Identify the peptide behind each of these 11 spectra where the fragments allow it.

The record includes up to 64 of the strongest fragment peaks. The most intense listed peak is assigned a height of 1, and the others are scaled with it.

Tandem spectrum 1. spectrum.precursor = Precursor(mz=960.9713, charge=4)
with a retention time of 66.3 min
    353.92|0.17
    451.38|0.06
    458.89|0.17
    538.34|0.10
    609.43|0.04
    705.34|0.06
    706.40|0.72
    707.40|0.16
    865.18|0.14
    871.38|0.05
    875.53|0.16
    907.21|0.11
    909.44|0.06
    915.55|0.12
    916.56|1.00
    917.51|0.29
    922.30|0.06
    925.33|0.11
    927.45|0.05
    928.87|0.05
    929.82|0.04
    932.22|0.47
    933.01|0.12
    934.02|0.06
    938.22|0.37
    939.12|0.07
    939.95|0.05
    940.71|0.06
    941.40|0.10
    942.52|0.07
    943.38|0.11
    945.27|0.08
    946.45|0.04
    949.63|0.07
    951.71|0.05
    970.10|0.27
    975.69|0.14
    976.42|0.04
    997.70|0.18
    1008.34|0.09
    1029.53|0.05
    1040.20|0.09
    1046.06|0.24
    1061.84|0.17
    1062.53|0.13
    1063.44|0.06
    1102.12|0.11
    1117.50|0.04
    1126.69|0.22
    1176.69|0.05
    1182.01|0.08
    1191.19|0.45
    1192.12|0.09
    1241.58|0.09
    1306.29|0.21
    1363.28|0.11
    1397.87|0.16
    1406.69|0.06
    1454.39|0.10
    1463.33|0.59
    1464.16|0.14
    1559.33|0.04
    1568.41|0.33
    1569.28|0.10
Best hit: AEVTEEVEDGK(+304.21)EEDEEEETENSLPIPASK(+304.21)
Estimated probability: 99%
Modified residues: a TMTpro tag on K11 and a TMTpro tag on K29
Monoisotopic mass: 3839.8457 Da
Error: +2.7 ppm
Share of listed intensity explained: 59%
Source protein: STE20-like serine/threonine-protein kinase (SLK, Q9H2G2)
Protein positions: 309-337
Fragment ions: y4^2 (353.92), y1 (451.38), y6^2 (458.89), y2 (538.34), y3 (609.43), y4 (706.40), y4+i (707.40), b13^2 (875.53), y14-H2O^2 (915.55), y6 (916.56), y6+i (917.51), b15^2 (997.70), y7 (1029.53), b16^2 or y23^3 (1061.84), b17-H2O^2 (1117.50), b17^2 (1126.69), b18-H2O^2 (1182.01), b18^2 (1191.19), b19^2 (1241.58), b20^2 (1306.29), b21^2 (1363.28), b22-H2O^2 (1397.87), b22^2 (1406.69), b23-H2O^2 (1454.39), b23^2 (1463.33), b25-H2O^2 (1559.33), b25^2 (1568.41)

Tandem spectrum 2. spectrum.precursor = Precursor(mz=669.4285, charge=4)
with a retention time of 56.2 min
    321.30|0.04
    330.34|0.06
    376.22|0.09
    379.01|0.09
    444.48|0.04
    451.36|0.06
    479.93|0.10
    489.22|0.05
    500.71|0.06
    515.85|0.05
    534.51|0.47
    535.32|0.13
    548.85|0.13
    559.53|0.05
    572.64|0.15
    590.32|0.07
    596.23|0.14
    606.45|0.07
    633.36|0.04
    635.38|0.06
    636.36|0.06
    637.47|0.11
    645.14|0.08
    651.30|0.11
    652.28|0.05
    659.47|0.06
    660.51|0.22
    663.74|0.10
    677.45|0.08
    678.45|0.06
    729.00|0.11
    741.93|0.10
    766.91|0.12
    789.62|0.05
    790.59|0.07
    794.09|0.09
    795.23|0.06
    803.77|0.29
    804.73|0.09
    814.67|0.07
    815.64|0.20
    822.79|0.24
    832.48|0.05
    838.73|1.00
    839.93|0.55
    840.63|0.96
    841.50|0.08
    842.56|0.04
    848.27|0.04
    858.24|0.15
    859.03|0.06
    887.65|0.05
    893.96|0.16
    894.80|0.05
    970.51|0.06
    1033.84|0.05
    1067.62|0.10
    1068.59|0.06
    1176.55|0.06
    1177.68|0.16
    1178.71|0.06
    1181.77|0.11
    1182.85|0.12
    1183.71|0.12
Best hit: (+304.21)-AITSPLAAGSK(+304.21)PSK(+304.21)K(+304.21) isolated at M+2
Estimated probability: 99%
Modified residues: a TMTpro tag on the N-terminus, a TMTpro tag on K11, a TMTpro tag on K14 and a TMTpro tag on K15
Monoisotopic mass: 2671.6743 Da
Share of listed intensity explained: 31%
Source protein: HMG domain-containing protein 4 (HMGXB4, Q9UGU5)
Protein positions: 115-129
Fragment ions: b1 (376.22), y1 (451.36), b7^2 (479.93), b2 (489.22), y4^2 (534.51), y7^3 (548.85), y8^3 (572.64), b3 (590.32), y9^3 (596.23), b4-H2O (659.47), b4 (677.45), y13^3 (729.00), y6^2 (794.09), b11^2 (803.77), y7^2 (822.79), y8^2 (858.24), b6 (887.65), y9^2 (893.96), y3 (970.51), y4 (1067.62)

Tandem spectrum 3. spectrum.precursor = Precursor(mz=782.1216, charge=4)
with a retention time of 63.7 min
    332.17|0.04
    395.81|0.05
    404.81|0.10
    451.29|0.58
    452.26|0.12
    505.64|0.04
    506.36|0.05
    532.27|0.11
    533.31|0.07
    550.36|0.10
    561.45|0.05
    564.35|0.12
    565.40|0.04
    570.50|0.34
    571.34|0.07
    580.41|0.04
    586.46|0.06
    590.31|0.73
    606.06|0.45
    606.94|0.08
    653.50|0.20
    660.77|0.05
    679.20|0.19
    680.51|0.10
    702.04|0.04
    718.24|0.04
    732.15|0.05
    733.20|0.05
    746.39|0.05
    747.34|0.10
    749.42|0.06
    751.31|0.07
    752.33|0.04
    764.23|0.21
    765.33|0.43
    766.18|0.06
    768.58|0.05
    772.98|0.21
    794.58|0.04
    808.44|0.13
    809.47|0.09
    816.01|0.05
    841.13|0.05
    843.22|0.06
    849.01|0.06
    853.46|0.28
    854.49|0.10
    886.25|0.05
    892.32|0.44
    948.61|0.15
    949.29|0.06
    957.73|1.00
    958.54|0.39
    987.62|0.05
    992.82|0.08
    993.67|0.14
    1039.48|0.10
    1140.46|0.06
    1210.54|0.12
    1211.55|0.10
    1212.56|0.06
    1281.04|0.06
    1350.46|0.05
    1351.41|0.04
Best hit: (+304.21)-QVFESDEAPDGNSYQDDQDDLK(+304.21) isolated at M+2
Estimated probability: 90%
Modified residues: a TMTpro tag on the N-terminus and a TMTpro tag on K22
Monoisotopic mass: 3122.4449 Da
Share of listed intensity explained: 36%
Source protein: Dedicator of cytokinesis protein 7 (DOCK7, Q96N67)
Protein positions: 156-177
Fragment ions: b4^2 (404.81), y1 (451.29), y1+i (452.26), b2 (532.27), y2 (564.35), y2+i (565.40), b7^2 (570.50), y3 or b3 (679.20), b4 (808.44), b4+i (809.47), y14-H2O^2 (948.61), y14^2 (957.73), y15^2 (992.82), b8 (1210.54), b8+i (1211.55)

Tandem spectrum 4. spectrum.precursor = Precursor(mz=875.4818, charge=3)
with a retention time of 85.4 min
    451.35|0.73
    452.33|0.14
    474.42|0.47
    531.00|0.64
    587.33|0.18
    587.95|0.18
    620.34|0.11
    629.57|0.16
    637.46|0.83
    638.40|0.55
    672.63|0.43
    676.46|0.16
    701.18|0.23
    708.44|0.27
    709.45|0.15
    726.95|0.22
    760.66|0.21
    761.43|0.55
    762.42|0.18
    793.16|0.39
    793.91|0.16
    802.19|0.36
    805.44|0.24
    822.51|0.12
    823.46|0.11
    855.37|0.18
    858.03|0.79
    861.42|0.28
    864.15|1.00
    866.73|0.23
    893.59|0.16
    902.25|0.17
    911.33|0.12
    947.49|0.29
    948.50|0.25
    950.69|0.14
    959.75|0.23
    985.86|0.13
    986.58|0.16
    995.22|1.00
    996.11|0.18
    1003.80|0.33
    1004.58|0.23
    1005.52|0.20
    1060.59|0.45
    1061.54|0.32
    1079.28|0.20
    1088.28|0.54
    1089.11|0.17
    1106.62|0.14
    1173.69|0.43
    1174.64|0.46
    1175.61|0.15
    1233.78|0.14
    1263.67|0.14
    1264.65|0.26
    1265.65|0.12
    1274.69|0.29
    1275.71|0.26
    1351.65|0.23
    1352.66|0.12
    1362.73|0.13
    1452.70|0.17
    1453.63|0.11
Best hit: (+304.21)-INTQWLLTSGTT(-18.01)EANAWK(+304.21)
Estimated probability: 25%
Next best: (+304.21)-INTQWLLTSGTTE(-18.01)ANAWK(+304.21) (prob. 25%); (+304.21)-INTQWLLTS(-18.01)GTTEANAWK(+304.21) (prob. 20%); (+304.21)-INTQWLLTSGT(-18.01)TEANAWK(+304.21) (prob. 15%)
Fragment ions, taking the likeliest candidate: y1 (451.35), y1+i (452.33), b5^2 (474.42), y2-NH3 (620.34), y2 (637.46), b9-H2O^2 (672.63), y3 (708.44), y3+i (709.45), b11^2 (760.66), b4 (761.43), b4+i (762.42), b12-H2O^2 (793.16), b12^2 (802.19), y4-NH3 (805.44), y4 (822.51), b13^2 (866.73), y5 (893.59), b14^2 (902.25), b5 (947.49), b6 (1060.59), b6+i (1061.54), b7 (1173.69), y9 (1263.67), b8 (1274.69), b8+i (1275.71)

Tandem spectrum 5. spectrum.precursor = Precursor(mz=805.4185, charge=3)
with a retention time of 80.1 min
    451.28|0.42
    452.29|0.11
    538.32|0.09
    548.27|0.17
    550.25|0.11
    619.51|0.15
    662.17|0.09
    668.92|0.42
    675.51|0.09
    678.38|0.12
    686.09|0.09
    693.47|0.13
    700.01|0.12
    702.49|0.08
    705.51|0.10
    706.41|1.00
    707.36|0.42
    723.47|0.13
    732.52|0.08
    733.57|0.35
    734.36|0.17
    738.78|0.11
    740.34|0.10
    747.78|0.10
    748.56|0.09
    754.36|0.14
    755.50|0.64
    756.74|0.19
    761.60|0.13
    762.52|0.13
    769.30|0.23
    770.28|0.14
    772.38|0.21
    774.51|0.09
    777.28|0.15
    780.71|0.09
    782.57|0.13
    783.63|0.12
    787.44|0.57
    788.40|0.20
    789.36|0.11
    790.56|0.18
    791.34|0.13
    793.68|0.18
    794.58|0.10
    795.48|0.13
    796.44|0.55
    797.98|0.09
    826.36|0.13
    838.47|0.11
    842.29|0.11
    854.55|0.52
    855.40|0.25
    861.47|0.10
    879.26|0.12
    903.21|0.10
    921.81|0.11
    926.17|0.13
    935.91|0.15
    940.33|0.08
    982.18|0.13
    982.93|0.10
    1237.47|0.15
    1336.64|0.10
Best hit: (+304.21)-C(+45.99)M(+15.99)PAPEEIVEELPASK(+304.21) isolated at M+1
Estimated probability: 85%
Modified residues: a TMTpro tag on the N-terminus, methylthio (MMTS) blocking on C1, oxidation on M2 and a TMTpro tag on K16
Monoisotopic mass: 2412.2236 Da
Share of listed intensity explained: 38%
Source protein: Proliferation marker protein Ki-67 (MKI67, P46013)
Protein positions: 3014-3029
Fragment ions: y1 (451.28), y1+i (452.29), y2 (538.32), b8^2 (619.51), b9^2 (668.92), y4 (706.41), y4+i (707.36), b10^2 (733.57), b4 (769.30), b4+i (770.28), y11^2 (774.51), b11^2 (797.98), b12^2 (854.55), b13^2 (903.21), b15^2 (982.18), b8 (1237.47), b9 (1336.64)

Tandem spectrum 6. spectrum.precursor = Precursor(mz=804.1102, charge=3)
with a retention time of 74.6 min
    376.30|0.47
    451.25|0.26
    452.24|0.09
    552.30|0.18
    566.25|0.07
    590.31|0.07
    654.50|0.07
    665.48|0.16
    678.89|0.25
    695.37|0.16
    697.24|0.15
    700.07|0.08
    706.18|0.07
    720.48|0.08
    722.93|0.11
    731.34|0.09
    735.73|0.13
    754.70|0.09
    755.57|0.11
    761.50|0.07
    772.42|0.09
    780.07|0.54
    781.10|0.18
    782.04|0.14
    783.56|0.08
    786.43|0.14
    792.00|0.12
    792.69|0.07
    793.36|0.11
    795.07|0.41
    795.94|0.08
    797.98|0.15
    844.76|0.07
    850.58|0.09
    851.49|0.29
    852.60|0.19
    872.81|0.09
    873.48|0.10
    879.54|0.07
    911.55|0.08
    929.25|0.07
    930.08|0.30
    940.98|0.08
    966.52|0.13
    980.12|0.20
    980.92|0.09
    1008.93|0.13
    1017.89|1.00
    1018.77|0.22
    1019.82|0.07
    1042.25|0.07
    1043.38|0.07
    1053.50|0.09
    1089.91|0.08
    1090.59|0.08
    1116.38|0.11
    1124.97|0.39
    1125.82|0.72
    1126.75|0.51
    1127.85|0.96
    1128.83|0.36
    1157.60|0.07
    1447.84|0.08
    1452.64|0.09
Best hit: (+304.21)-APPC(+45.99)EYK(+304.21)DWLTK(+304.21) isolated at M+1
Estimated probability: 99%
Modified residues: a TMTpro tag on the N-terminus, methylthio (MMTS) blocking on C4, a TMTpro tag on K7 and a TMTpro tag on K12
Monoisotopic mass: 2408.3054 Da
Share of listed intensity explained: 36%
Source protein: DNA-dependent protein kinase catalytic subunit (PRKDC, P78527)
Protein positions: 3834-3845
Fragment ions: b1 (376.30), y1 (451.25), y1+i (452.24), y2 (552.30), y3 (665.48), y11^3 (678.89), y6^2 (700.07), y7-H2O^2 (772.42), b8^2 (780.07), p-H2O^3 (797.98), y4 (851.49), y4+i (852.60), b9^2 (872.81), y9-H2O^2 (911.55), y5 (966.52), b11^2 (980.12), y11^2 (1017.89)

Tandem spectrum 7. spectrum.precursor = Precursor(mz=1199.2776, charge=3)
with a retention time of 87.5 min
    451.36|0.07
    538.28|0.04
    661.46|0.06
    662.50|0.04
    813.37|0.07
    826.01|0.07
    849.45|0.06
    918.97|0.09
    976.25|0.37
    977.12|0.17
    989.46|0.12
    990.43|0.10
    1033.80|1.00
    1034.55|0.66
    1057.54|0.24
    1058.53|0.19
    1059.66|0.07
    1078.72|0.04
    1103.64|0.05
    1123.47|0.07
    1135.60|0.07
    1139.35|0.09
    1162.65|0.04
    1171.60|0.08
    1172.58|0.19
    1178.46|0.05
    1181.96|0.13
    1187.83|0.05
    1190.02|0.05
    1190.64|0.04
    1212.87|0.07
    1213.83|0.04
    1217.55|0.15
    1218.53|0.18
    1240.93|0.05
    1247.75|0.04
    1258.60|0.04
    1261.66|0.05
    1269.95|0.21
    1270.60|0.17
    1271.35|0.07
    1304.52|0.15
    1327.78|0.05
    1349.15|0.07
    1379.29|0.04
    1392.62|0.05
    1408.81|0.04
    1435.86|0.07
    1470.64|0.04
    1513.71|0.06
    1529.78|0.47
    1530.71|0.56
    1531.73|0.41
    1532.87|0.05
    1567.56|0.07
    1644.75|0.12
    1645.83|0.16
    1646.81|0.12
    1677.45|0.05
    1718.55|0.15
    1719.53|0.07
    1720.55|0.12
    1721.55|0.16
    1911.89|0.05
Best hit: (+304.21)-GTYTFDIDK(+304.21)WDDPNFN(+0.98)PFSSTSK(+304.21)
Estimated probability: 60%
Next best: (+304.21)-GTYTFDIDK(+304.21)WDDPN(+0.98)FNPFSSTSK(+304.21) (prob. 30%)
Source protein: Transforming acidic coiled-coil-containing protein 2 (TACC2, O95359)
Protein positions: 2333-2355
Fragment ions, taking the likeliest candidate: y1 (451.36), y2 (538.28), y5 (813.37), b10^2 (918.97), b11^2 (976.25), b6 (989.46), b12^2 (1033.80), y7 (1057.54), y7+i (1058.53), b14^2 (1139.35), y8 (1172.58), y15^2 (1190.02), b15^2 (1212.87), b8 (1217.55), y16^2 (1247.75), b16^2 (1269.95), y17^2 (1304.52), b18^2 (1392.62), b19^2 (1435.86), y11-NH3 (1513.71), b21^2 (1529.78), y11 (1530.71), y11+i (1531.73), y12 (1645.83), y12+i (1646.81)

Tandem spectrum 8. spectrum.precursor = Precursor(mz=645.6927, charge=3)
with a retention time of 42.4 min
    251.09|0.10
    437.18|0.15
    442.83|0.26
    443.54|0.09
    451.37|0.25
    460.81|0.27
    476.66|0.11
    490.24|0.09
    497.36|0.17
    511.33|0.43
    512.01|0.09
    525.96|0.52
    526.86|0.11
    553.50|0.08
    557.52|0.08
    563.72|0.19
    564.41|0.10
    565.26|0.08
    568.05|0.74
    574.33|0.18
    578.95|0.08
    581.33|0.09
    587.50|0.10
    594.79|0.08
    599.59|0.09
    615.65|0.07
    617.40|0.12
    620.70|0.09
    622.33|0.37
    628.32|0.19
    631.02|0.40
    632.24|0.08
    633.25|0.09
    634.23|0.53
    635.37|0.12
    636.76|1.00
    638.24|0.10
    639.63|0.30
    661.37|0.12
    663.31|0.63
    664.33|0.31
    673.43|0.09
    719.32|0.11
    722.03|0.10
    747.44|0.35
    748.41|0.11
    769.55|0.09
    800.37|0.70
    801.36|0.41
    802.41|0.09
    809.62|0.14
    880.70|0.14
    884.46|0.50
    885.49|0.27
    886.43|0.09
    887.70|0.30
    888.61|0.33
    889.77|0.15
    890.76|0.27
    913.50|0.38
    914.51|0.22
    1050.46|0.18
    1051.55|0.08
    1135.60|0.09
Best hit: (+304.21)-LSEIHHLHPEYVR isolated at M+1
Estimated probability: 99%
Modified residues: a TMTpro tag on the N-terminus
Monoisotopic mass: 1933.0495 Da
Share of listed intensity explained: 59%
Source protein: Zinc finger CCCH-type antiviral protein 1 (ZC3HAV1, Q7Z2W4)
Protein positions: 730-742
Fragment ions: y3 (437.18), b5^2 (442.83), b6^2 (511.33), y8^2 (525.96), b7^2 (568.05), y9^2 (594.79), b3 (634.23), b3+i (635.37), b8^2 (636.76), p-H2O^3 (639.63), y5 (663.31), y5+i (664.33), b4 (747.44), b4+i (748.41), y6 (800.37), y6+i (801.36), b12^2 (880.70), b5 (884.46), b5+i (885.49), y7 (913.50), y7+i (914.51), y8 (1050.46), y8+i (1051.55)

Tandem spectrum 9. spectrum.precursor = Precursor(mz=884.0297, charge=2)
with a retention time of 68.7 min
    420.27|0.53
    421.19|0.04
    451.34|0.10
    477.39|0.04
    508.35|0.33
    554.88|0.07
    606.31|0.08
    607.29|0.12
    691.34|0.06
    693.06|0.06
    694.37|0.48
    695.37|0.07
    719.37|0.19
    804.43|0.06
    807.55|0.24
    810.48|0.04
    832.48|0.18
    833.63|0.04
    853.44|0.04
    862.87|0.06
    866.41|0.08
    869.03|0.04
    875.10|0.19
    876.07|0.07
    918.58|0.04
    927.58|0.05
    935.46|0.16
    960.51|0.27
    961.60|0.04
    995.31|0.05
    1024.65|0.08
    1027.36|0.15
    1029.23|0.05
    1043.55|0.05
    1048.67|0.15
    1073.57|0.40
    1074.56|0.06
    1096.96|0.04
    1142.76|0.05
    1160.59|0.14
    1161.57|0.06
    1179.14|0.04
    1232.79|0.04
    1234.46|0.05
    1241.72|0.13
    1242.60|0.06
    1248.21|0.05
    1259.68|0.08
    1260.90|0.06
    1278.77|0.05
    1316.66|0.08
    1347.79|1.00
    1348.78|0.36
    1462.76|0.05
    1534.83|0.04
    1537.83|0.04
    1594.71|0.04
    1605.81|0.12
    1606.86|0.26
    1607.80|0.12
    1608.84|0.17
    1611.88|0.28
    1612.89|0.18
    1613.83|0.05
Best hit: (+304.21)-N(+0.98)GEILQISVGK(+304.21)
Estimated probability: 99%
Modified residues: a TMTpro tag on the N-terminus, deamidation on N1 and a TMTpro tag on K11
Monoisotopic mass: 1766.0435 Da
Error: +0.8 ppm
Share of listed intensity explained: 69%
Source protein: Thioredoxin-related transmembrane protein 4 (TMX4, Q9H1E5)
Protein positions: 80-90
Fragment ions: b1 (420.27), b1+i (421.19), y1 (451.34), b2 (477.39), y2 (508.35), b3 (606.31), y3 (607.29), a4 (691.34), y4 (694.37), y4+i (695.37), b4 (719.37), a5 (804.43), y5 (807.55), b5 (832.48), b5+i (833.63), p-H2O^2 (875.10), y6-NH3 (918.58), y6 (935.46), b6 (960.51), b6+i (961.60), y7 (1048.67), b7 (1073.57), b7+i (1074.56), b8-H2O (1142.76), b8 (1160.59), b8+i (1161.57), b9-H2O (1241.72), b9 (1259.68), b10 (1316.66), y10 (1347.79), y10+i (1348.78)

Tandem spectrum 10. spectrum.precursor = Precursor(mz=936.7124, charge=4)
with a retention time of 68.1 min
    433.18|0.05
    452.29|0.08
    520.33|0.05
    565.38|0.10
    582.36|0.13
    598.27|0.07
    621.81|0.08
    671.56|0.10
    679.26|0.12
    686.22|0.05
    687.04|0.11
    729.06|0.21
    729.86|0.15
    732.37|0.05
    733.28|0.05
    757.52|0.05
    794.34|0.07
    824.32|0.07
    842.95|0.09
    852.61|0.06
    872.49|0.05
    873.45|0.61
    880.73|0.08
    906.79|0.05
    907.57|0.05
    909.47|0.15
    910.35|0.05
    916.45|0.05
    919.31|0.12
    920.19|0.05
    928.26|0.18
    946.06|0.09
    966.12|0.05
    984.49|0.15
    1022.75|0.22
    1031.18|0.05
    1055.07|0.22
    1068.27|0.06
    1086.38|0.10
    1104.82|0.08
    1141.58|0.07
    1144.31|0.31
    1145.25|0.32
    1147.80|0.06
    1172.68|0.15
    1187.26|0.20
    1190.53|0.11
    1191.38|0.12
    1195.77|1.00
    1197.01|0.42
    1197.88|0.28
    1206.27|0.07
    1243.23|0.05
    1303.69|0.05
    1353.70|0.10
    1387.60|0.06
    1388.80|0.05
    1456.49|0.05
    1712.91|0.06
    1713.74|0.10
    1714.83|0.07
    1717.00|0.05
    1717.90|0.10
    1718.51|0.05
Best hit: (+304.21)-QMDDDK(+304.21)DGGIEVEESDEFIREDMK(+304.21) isolated at M+1
Estimated probability: 90%
Modified residues: a TMTpro tag on the N-terminus, a TMTpro tag on K6 and a TMTpro tag on K24
Monoisotopic mass: 3741.8171 Da
Share of listed intensity explained: 19%
Source protein: Stromal interaction molecule 2 (STIM2, Q9P246)
Protein positions: 78-101
Fragment ions: b1 (433.18), y2-NH3 (565.38), y2 (582.36), y7^2 (621.81), b6^2 (671.56), b3 (679.26), b7^2 (729.06), b4 (794.34), b5 (909.47), b5+i (910.35), y12^2 (916.45), y13^2 (966.12), y17^2 (1144.31), y8-H2O (1353.70)

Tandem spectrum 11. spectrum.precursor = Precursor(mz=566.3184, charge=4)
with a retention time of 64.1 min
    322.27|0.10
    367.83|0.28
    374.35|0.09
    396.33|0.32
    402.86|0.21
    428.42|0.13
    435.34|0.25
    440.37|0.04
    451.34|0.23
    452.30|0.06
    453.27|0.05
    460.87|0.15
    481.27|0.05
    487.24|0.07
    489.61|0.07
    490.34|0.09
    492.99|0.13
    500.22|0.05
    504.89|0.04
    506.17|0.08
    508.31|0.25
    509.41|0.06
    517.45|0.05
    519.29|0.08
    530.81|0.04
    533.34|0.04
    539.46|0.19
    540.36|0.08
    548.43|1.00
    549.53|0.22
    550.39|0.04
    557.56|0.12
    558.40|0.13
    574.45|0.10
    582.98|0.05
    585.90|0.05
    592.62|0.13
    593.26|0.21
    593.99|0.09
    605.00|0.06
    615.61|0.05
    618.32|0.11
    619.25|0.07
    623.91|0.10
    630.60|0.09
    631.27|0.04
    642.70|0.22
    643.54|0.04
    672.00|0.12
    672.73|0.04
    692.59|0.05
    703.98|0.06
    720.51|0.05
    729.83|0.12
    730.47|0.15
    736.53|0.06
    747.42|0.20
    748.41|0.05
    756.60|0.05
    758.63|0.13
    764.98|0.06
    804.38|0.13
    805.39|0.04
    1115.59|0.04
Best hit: (+304.21)-EQGMEVVSIEGIHPK(+304.21) isolated at M+1
Estimated probability: 99%
Modified residues: a TMTpro tag on the N-terminus and a TMTpro tag on K15
Monoisotopic mass: 2260.2382 Da
Share of listed intensity explained: 32%
Source protein: Kelch-like ECH-associated protein 1 (KEAP1, Q14145)
Protein positions: 117-131
Fragment ions: y5^2 (428.42), y1 (451.34), y1+i (452.30), y6^2 (492.99), b7^2 (539.46), y2 (548.43), b8^2 (582.98), y8^2 (593.26), b9-H2O^2 (630.60), y9^2 (642.70), b10^2 (703.98), y11^2 (756.60)

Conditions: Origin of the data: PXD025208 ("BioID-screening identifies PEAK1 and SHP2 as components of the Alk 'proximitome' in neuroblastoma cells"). Organism(s): Homo sapiens. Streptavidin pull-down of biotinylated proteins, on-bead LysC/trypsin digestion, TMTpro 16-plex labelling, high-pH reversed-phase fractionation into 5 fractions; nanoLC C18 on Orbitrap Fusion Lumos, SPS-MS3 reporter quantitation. Conditions of this sample: strain: neuroblastoma cell line expressing inducible ALK-BirA*; material: cells; extract: streptavidin pull-down of biotinylated proteins. The proteins underwent trypsin digestion. Spectra from Orbitrap Fusion Lumos, fragmentation method CID. Low-resolution MS/MS; allow 0.5 m/z on fragment masses.